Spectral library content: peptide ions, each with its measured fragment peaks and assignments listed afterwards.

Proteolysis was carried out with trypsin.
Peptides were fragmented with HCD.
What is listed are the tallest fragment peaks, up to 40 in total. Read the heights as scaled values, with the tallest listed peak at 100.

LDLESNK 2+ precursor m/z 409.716
705.343/100.0 "y6+"
201.124/86.5 "a2+"
110.072/84.8
129.103/80.1 "y1-H2O+"
348.189/73.5 "y3+"
590.317/66.2 "y5+"
229.119/63.1 "b2+"
183.113/38.1
477.232/36.4 "y4+"
221.129/35.3
147.113/33.1 "y1+"
678.397/31.4
515.332/30.5
136.076/29.6
261.156/29.3 "y2+"
159.113/27.9
459.222/21.2 "y4-H2O+"
273.136/20.6
175.120/17.9
226.120/17.1
130.087/15.4 "y1-NH3+"
120.081/14.8
633.320/14.2
358.163/14.1 "int. DLE"
574.318/13.9
243.136/13.5 "int. LE"
244.131/12.6 "y2-NH3+"
330.173/11.7
313.153/11.6
688.328/11.4
215.141/10.7 "int. LE-CO"
157.134/10.4
331.165/10.1 "y3-NH3+"
267.117/9.5
687.339/9.4 "y6-H2O+"
301.130/8.9
588.307/8.8
445.196/8.6 "int. DLES"
226.463/8.1
460.219/7.0
Conf.: almost certain

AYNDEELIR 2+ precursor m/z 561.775
808.397/100.0
136.076/87.1 "imm(Y)"
207.114/65.3 "a2+"
888.446/56.2 "y7+"
737.360/47.9
171.114/36.6
666.322/36.6
921.480/35.2
183.150/34.7
175.120/31.3 "y1+"
774.405/26.7 "y6+"
129.103/26.6
199.108/26.3
659.376/19.5 "y5+"
871.421/14.7 "y7-NH3+"
294.183/14.0
211.145/13.9
530.335/13.2 "y4+"
480.258/12.3
312.191/11.5
401.287/10.3 "y3+"
268.167/10.1
282.183/9.5
383.231/9.4
147.113/9.2
235.108/8.9 "b2+"
110.072/7.6
120.082/7.1
169.098/6.3
288.204/5.8 "y2+"
185.130/5.6
130.087/5.6
305.163/5.2
155.083/5.1
143.119/5.1
509.772/4.8
609.300/4.7
201.125/4.7
995.501/4.6
848.422/4.5
Conf.: highly likely
Other contenders: AYNDEEIIR - less likely

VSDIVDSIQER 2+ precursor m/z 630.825
846.435/100.0 "y7+"
747.366/81.2 "y6+"
201.124/69.8 "int. SI"
302.136/56.2 "b3+"
136.076/44.5
215.140/42.4
243.135/41.2
175.120/36.5 "y1+"
284.125/32.8 "b3-H2O+"
572.342/32.1
501.270/29.5
272.177/29.2
1074.549/28.8 "y9+"
987.504/28.8
959.520/26.1 "y8+"
229.119/24.5 "int. DI"
159.093/22.5
159.113/22.4 "a2+"
960.491/21.7
249.160/21.0
387.225/20.9 "a4+"
187.109/18.5 "b2+"
1161.574/17.8 "y10+"
829.450/17.6
774.443/17.3
255.150/16.0
192.103/15.9
1075.536/15.5
129.103/15.1
147.114/14.0
700.418/13.0
237.124/12.9
791.371/12.7
415.221/12.6 "b4+"
120.082/11.9
316.151/11.8 "int. SDI"
1016.561/11.6
730.357/11.6
497.771/11.4
958.503/11.3
Conf.: almost certain